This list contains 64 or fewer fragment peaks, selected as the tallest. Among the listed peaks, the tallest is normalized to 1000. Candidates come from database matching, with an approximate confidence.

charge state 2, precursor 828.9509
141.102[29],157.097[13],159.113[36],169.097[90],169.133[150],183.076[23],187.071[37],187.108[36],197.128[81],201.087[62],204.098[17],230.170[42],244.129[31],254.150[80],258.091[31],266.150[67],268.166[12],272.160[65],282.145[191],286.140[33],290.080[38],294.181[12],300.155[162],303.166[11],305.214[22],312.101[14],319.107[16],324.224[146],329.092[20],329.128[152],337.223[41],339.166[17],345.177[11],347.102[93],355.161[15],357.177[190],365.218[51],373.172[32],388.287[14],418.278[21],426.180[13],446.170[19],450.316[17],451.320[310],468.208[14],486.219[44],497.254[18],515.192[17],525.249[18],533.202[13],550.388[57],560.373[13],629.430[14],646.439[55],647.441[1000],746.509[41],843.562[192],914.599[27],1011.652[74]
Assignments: y_1 451.320, y_2 550.388, y_3 647.441, y_4 746.509, y_5 843.562, y_6 914.599, y_7 1011.652, b_2 201.087, b_3 300.155, b_4 357.177, b_5 486.219, y_3-H2O 629.430, b_2-H2O 183.076, b_3-H2O 282.145, b_4-H2O 339.166, b_5-H2O 468.208, a_3 272.160, int(PA-CO) 141.102, int(VG) 157.097, int(SV-CO) 159.113, int(PA) 169.097, int(PV-CO) 169.133, int(GE) 187.071, int(SV) 187.108, int(PV) 197.128, int(SVG) 244.129, int(C[Carbamidomethyl]P) 258.091, int(PAP) 266.150, int(APV) 268.166, int(VGE) 286.140, int(EC[Carbamidomethyl]) 290.080, int(PVP) 294.181, int(GEC[Carbamidomethyl]-H2O) 329.092, int(C[Carbamidomethyl]PA) 329.128, int(GEC[Carbamidomethyl]) 347.102, int(PAPV) 365.218, int(SVGE) 373.172, int(C[Carbamidomethyl]PAP) 426.180, int(VGEC[Carbamidomethyl]) 446.170, intact tag 305.214
Candidate: [Acetyl]-ASVGEC[Carbamidomethyl]PAPVPVK[TMTpro]
Certainty: 99%
Modified residues: acetylation on the N-terminus, carbamidomethylation on C6 and a TMTpro tag on K13
Precursor error: -0.3 ppm
Intensity explained: 86%
Bond coverage: 11 of 12
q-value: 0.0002
Source protein: ATP synthase F(0) complex subunit f, mitochondrial (ATP5MF, P56134)
Position in protein: 2-14

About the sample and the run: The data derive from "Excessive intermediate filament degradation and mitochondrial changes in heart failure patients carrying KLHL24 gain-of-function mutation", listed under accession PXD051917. The origin of the sample is Homo sapiens. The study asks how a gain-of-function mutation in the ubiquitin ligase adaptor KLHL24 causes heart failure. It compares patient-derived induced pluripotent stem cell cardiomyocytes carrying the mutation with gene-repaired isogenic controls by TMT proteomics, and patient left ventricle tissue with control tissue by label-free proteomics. Digested with trypsin. These are HCD spectra acquired on Orbitrap Exploris 480.